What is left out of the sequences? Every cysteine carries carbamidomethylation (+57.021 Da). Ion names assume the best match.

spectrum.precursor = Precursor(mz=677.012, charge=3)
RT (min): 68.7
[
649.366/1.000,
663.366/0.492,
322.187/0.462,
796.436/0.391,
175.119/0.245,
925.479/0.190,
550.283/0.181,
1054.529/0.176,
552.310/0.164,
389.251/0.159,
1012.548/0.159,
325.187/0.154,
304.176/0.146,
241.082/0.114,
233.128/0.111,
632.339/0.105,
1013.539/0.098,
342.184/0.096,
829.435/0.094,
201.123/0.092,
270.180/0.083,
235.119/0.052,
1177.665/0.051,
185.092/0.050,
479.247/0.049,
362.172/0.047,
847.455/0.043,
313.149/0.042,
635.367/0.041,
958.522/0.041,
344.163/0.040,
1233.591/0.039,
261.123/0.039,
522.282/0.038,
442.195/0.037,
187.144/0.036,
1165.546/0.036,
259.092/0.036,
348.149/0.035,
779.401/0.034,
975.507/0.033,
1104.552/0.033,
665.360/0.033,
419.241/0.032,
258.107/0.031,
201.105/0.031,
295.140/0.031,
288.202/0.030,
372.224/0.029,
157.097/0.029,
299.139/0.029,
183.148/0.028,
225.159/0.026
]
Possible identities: no peptide assigned
Measured neutral mass: 2028.014 Da

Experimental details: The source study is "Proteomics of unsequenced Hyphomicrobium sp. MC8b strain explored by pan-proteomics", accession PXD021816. Sample source (organism): Hyphomicrobium sp. MC8b. The sample: strain: MC8b; material: cells; medium: mineral minimal medium; time: exponential phase; genome: PRJEB40967. The protease here was trypsin. Spectrometer: Q Exactive HF.